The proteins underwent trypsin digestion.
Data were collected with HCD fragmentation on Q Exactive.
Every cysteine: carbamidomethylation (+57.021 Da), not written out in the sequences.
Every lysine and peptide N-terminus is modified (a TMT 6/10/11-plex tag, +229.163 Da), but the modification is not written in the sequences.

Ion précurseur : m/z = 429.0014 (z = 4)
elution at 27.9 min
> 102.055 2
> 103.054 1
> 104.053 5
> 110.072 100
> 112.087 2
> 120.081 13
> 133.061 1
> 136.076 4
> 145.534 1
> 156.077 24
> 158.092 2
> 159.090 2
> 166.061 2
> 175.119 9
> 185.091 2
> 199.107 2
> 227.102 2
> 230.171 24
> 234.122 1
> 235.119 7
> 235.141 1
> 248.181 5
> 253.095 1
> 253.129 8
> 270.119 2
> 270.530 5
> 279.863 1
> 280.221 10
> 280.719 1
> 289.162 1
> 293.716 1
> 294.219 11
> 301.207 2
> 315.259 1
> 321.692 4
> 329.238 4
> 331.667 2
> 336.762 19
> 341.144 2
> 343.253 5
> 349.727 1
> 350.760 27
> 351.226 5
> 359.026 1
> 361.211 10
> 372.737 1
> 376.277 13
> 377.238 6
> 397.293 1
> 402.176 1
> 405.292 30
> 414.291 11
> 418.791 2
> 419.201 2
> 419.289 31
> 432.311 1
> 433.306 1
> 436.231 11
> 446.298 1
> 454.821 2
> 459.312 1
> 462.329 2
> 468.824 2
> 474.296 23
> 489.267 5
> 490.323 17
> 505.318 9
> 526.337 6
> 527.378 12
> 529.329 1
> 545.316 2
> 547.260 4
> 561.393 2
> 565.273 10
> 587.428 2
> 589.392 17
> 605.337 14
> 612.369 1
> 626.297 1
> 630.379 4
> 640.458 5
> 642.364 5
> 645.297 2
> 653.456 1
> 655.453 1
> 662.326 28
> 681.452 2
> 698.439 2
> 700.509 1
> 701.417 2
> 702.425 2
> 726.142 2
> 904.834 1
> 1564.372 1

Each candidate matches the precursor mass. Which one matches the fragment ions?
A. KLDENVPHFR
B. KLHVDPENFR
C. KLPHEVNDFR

(B)

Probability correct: 0.99
Labelled peaks: E immonium (102.055); H immonium (110.072); R-NH3 immonium (112.087); F immonium (120.081); y1-NH3+ (158.092); y1+ (175.119); int. PE-CO (199.107); int. PE (227.102); whole tag (230.171); b3+++ (279.863); b1++ (294.219); y5++ (331.667); int. PEN (341.144); b2++ (350.760); b5+++ (351.226); y3-NH3+ (419.201); b3++ (419.289); y3+ (436.231); b4++ (468.824); b5++ (526.337); y4-H2O+ (547.260); y4+ (565.273); b1+ (587.428); b7-H2O++ (630.379); y5-NH3+ (645.297); y5+ (662.326); b2+ (700.509)